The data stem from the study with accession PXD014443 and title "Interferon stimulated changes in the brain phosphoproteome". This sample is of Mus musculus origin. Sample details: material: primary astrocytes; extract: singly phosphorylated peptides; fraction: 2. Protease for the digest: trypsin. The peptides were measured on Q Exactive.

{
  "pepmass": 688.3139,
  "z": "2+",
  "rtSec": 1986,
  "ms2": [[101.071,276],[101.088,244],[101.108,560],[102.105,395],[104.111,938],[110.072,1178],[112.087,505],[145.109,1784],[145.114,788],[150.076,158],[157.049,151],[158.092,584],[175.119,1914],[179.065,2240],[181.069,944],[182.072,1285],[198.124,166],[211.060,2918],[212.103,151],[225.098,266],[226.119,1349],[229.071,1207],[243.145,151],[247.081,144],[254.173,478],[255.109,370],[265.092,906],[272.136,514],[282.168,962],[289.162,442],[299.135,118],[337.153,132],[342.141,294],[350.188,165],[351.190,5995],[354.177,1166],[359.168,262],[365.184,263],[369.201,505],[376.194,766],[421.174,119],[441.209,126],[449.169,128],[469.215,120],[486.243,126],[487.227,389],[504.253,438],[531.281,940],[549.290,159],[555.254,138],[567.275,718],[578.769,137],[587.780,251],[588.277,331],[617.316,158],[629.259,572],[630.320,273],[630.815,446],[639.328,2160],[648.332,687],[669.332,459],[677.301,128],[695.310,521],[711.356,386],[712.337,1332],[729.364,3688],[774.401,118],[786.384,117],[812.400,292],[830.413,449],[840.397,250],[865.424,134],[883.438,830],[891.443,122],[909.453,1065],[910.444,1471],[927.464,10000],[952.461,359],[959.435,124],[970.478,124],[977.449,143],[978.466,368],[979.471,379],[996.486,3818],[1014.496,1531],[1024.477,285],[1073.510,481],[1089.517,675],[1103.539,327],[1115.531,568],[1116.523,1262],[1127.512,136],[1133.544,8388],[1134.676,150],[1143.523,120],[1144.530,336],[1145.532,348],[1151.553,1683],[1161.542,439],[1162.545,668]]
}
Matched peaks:
* 101.071 = imm(Q)
* 110.072 = imm(H)
* 112.087 = imm(R-NH3)
* 145.109 = whole tag
* 158.092 = y1-NH3+
* 175.119 = y1+
* 198.124 = PQ-CO internal
* 226.119 = PQ internal
* 254.173 = a1+
* 272.136 = y2-NH3+
* 282.168 = b1+
* 289.162 = y2+
* 351.190 = b2-H3PO4+
* 354.177 = PQQ internal
* 359.168 = y3-NH3+
* 365.184 = y6++
* 376.194 = y3+
* 421.174 = a2+
* 441.209 = PQQS internal
* 449.169 = b2+
* 486.243 = y4-H2O+
* 487.227 = y4-NH3+
* 504.253 = y4+
* 549.290 = b4-H3PO4+
* 555.254 = PQQSN internal
* 629.259 = b4-H2O+
* 639.328 = parent-H3PO4++
* 711.356 = y6-H2O+
* 712.337 = y6-NH3+
* 729.364 = y6+
* 774.401 = b6-H3PO4+
* 812.400 = y7-H2O+
* 830.413 = y7+
* 909.453 = y8-H2O+
* 910.444 = y8-NH3+
* 927.464 = y8+
* 996.486 = y9-H3PO4+
* 1103.539 = b9-H3PO4+
Ranking:
#1 (itraq4)-HS(ph)PTPQQSNR (99%)
PTMs: an iTRAQ 4-plex tag on the N-terminus and phosphorylation on S2
Formula: C50[13C]3H87N19[15N]O21P
Share of listed intensity explained: 53%
Bond coverage: 8 of 9
Observed mass: 1374.613 Da